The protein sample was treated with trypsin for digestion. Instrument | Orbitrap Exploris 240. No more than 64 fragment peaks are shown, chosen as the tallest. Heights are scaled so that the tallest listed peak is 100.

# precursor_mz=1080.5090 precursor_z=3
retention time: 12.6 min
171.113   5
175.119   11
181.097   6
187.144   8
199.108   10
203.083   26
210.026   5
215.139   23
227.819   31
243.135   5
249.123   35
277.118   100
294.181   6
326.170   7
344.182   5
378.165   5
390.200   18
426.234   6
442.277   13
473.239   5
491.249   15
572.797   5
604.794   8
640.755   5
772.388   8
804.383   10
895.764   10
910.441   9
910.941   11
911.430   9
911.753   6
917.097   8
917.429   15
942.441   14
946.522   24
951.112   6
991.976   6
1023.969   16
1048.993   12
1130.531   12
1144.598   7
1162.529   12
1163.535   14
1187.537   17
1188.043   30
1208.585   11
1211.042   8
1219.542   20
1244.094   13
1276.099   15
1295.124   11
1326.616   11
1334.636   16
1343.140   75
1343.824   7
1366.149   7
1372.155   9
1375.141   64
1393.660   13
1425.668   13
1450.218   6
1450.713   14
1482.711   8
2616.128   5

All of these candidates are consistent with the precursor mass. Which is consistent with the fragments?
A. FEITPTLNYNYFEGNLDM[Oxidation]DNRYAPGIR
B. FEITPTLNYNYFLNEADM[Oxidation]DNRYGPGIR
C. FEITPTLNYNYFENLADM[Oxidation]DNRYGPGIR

A, which is FEITPTLNYNYFEGNLDM[Oxidation]DNRYAPGIR. The b and y ions that match come to 17 for A, 13 for B and 14 for C.

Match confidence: confident, 99%
Ions assigned:
| m/z | ion |
|---|---|
| 171.113 | int GI |
| 175.119 | y1+ |
| 181.097 | int TP-H2O |
| 187.144 | int IT-CO |
| 199.108 | int TP |
| 215.139 | int IT |
| 243.135 | int EI |
| 249.123 | a2+ |
| 277.118 | b2+ |
| 326.170 | int EIT-H2O |
| 344.182 | int EIT |
| 390.200 | b3+ |
| 426.234 | int PTLN |
| 442.277 | y4+ |
| 473.239 | b4-H2O+ |
| 491.249 | b4+ |
| 572.797 | y10-CH4SO++ |
| 604.794 | y10++ |
| 772.388 | y14-CH4SO++ |
| 804.383 | y14++ |
| 910.441 | y16-CH4SO++ |
| 910.941 | y16-CH4SO++ iso1 |
| 942.441 | y16++ |
| 946.522 | y8+ |
| 991.976 | y17-CH4SO++ |
| 1023.969 | y17++ |
| 1130.531 | y19-CH4SO++ |
| 1162.529 | y19++ |
| 1208.585 | y10+ |
| 1211.042 | y20-NH3++ |
| 1219.542 | y20++ |
| 1244.094 | y21-CH4SO++ |
| 1276.099 | y21++ |
| 1326.616 | y22++ |
| 1343.140 | y23-CH4SO++ |
| 1366.149 | y23-H2O++ |
| 1375.141 | y23++ |
| 1393.660 | y24-CH4SO++ |
| 1425.668 | y24++ |